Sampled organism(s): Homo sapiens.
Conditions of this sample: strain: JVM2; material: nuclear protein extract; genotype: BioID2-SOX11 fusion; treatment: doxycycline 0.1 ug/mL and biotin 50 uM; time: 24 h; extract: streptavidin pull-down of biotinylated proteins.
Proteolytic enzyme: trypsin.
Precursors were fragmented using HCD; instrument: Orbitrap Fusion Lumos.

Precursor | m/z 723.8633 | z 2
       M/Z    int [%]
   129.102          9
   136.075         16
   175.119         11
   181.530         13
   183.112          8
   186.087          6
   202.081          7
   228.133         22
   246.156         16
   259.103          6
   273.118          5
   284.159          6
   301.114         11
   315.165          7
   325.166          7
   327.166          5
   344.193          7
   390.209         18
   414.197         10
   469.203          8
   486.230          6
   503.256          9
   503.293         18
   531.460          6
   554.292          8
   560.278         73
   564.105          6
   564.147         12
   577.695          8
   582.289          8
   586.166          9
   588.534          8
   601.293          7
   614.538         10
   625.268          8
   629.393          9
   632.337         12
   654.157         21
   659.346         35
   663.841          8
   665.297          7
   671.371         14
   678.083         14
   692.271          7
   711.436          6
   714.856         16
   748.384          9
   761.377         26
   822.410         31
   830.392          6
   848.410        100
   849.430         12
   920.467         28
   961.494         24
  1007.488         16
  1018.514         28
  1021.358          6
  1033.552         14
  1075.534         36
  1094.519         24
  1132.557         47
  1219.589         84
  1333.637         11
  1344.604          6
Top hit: LNSGGGLSEELGSAR (high, 99%)
Monoisotopic mass: 1445.7110 Da
Mass error: +0.7 ppm
Share of listed intensity explained: 50%
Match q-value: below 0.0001
Organism: Homo sapiens
Measured neutral mass: 1445.712 Da
Order not fixed by the main ion series: G12-S13
Fragment annotation:
- y8, 848.410
- y13, 1219.589
- y12, 1132.557
- y11, 1075.534
- y10, 1018.514
- y7, 761.377
- y9, 961.494
- b2, 228.133
- y5, 503.293
- y4, 390.209
- parent-H2O(2+), 714.856
- y2, 246.156
- y6, 632.337
- y1, 175.119
- y14, 1333.637
- b7-NH3, 582.289
- b6-NH3, 469.203
- y13-H2O(2+), 601.293
- b3, 315.165
- int NS, 202.081
- b6, 486.230
- int NSG, 259.103
- y8-H2O, 830.392